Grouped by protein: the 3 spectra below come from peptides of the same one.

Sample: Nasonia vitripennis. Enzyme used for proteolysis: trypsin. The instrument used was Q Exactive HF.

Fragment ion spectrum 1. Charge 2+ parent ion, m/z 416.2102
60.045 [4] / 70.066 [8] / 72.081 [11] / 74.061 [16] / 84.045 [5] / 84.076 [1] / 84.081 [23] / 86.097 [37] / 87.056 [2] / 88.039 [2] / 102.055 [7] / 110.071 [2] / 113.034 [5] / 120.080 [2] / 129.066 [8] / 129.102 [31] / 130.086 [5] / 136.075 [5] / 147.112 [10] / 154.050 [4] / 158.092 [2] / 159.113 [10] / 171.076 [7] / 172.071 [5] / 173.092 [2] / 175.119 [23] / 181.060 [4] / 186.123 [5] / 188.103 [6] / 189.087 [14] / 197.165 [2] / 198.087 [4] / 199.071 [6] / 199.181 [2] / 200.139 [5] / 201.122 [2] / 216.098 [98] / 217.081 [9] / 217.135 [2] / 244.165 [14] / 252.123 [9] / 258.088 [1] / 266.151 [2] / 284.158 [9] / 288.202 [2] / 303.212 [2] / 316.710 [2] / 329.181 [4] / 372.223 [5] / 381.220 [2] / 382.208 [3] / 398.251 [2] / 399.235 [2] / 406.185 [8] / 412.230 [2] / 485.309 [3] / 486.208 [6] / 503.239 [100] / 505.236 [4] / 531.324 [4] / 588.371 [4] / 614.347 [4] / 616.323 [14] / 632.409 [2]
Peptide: TNIPC(+57.02)AR (prob. 98%)
Fragment annotation:
60.045 [4] = ? / 70.066 [8] = immonium P / 72.081 [11] = ? / 74.061 [16] = a1 / 84.045 [5] = ? / 84.076 [1] = ? / 84.081 [23] = ? / 86.097 [37] = immonium L/I / 87.056 [2] = immonium N / 88.039 [2] = ? / 102.055 [7] = ? / 110.071 [2] = ? / 113.034 [5] = ? / 120.080 [2] = ? / 129.066 [8] = ? / 129.102 [31] = ? / 130.086 [5] = ? / 136.075 [5] = ? / 147.112 [10] = ? / 154.050 [4] = ? / 158.092 [2] = y1-NH3 / 159.113 [10] = ? / 171.076 [7] = ? / 172.071 [5] = ? / 173.092 [2] = ? / 175.119 [23] = y1 / 181.060 [4] = ? / 186.123 [5] = ? / 188.103 [6] = a2 / 189.087 [14] = ? / 197.165 [2] = ? / 198.087 [4] = b2-H2O / 199.071 [6] = b2-NH3 / 199.181 [2] = ? / 200.139 [5] = ? / 201.122 [2] = ? / 216.098 [98] = b2 / 217.081 [9] = ? / 217.135 [2] = ? / 244.165 [14] = ? / 252.123 [9] = y4++ / 258.088 [1] = int. PC(+57.02) / 266.151 [2] = ? / 284.158 [9] = ? / 288.202 [2] = ? / 303.212 [2] = ? / 316.710 [2] = ? / 329.181 [4] = b3 / 372.223 [5] = ? / 381.220 [2] = ? / 382.208 [3] = ? / 398.251 [2] = ? / 399.235 [2] = ? / 406.185 [8] = y3 / 412.230 [2] = ? / 485.309 [3] = ? / 486.208 [6] = y4-NH3 / 503.239 [100] = y4 / 505.236 [4] = ? / 531.324 [4] = ? / 588.371 [4] = ? / 614.347 [4] = ? / 616.323 [14] = y5 / 632.409 [2] = ?

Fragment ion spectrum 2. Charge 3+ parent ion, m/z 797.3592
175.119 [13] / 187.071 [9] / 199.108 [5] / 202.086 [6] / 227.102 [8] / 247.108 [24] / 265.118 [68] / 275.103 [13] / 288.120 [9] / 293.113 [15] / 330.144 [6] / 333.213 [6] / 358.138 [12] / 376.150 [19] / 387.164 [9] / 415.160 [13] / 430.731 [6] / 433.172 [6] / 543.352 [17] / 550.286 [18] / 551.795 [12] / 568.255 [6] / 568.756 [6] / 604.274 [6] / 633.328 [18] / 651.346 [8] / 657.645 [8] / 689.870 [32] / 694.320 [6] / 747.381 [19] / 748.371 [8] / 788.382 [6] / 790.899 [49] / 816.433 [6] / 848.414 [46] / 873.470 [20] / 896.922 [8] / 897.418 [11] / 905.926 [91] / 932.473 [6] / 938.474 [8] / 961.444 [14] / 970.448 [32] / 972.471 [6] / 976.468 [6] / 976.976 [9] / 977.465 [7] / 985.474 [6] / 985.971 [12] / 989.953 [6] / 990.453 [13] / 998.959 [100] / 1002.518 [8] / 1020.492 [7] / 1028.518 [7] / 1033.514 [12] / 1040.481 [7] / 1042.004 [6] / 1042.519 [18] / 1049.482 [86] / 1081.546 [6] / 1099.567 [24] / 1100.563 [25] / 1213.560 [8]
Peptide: EYTGEDDSDLYLEERESALR (prob. 99%)
Fragment annotation:
175.119 [13] = y1 / 187.071 [9] = int. GE / 199.108 [5] = ? / 202.086 [6] = ? / 227.102 [8] = ? / 247.108 [24] = ? / 265.118 [68] = a2 / 275.103 [13] = b2-H2O / 288.120 [9] = int. TGE / 293.113 [15] = b2 / 330.144 [6] = ? / 333.213 [6] = ? / 358.138 [12] = ? / 376.150 [19] = b3-H2O / 387.164 [9] = ? / 415.160 [13] = ? / 430.731 [6] = y7++ / 433.172 [6] = b4-H2O / 543.352 [17] = ? / 550.286 [18] = ? / 551.795 [12] = y9++ / 568.255 [6] = ? / 568.756 [6] = ? / 604.274 [6] = ? / 633.328 [18] = y10++ / 651.346 [8] = ? / 657.645 [8] = ? / 689.870 [32] = y11++ / 694.320 [6] = ? / 747.381 [19] = y12++ / 748.371 [8] = ? / 788.382 [6] = ? / 790.899 [49] = y13++ / 816.433 [6] = ? / 848.414 [46] = y14++ / 873.470 [20] = ? / 896.922 [8] = y15-H2O++ / 897.418 [11] = y15-NH3++ / 905.926 [91] = y15++ / 932.473 [6] = ? / 938.474 [8] = ? / 961.444 [14] = y16-H2O++ / 970.448 [32] = y16++ / 972.471 [6] = y8-NH3 / 976.468 [6] = ? / 976.976 [9] = ? / 977.465 [7] = ? / 985.474 [6] = ? / 985.971 [12] = ? / 989.953 [6] = y17-H2O++ / 990.453 [13] = y17-NH3++ / 998.959 [100] = y17++ / 1002.518 [8] = ? / 1020.492 [7] = ? / 1028.518 [7] = ? / 1033.514 [12] = ? / 1040.481 [7] = y18-H2O++ / 1042.004 [6] = ? / 1042.519 [18] = ? / 1049.482 [86] = y18++ / 1081.546 [6] = ? / 1099.567 [24] = ? / 1100.563 [25] = ? / 1213.560 [8] = ?

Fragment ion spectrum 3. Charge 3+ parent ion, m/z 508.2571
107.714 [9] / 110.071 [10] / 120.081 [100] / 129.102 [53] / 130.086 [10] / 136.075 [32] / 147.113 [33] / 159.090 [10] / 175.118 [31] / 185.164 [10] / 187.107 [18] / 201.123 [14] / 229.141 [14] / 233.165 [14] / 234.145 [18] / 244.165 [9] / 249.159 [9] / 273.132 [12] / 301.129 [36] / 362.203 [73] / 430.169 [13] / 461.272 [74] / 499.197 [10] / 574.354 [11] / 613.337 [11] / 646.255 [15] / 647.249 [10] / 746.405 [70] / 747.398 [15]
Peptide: NWESFIGDIVGASK (prob. 99%)
Fragment annotation:
107.714 [9] = ? / 110.071 [10] = ? / 120.081 [100] = immonium F / 129.102 [53] = y1-H2O / 130.086 [10] = y1-NH3 / 136.075 [32] = ? / 147.113 [33] = y1 / 159.090 [10] = immonium W / 175.118 [31] = ? / 185.164 [10] = ? / 187.107 [18] = ? / 201.123 [14] = ? / 229.141 [14] = ? / 233.165 [14] = ? / 234.145 [18] = y2 / 244.165 [9] = ? / 249.159 [9] = ? / 273.132 [12] = a2 / 301.129 [36] = b2 / 362.203 [73] = y4 / 430.169 [13] = b3 / 461.272 [74] = y5 / 499.197 [10] = b4-H2O / 574.354 [11] = y6 / 613.337 [11] = ? / 646.255 [15] = b5-H2O / 647.249 [10] = b5-NH3 / 746.405 [70] = y8 / 747.398 [15] = ?

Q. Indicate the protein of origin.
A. Exportin-1 (100113768, A0A7M7HDB8).

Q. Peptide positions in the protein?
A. NWESFIGDIVGASK (140-153), TNIPCAR (781-787), EYTGEDDSDLYLEERESALR (1013-1032).

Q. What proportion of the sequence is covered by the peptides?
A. 41 of its 1060 residues (4%).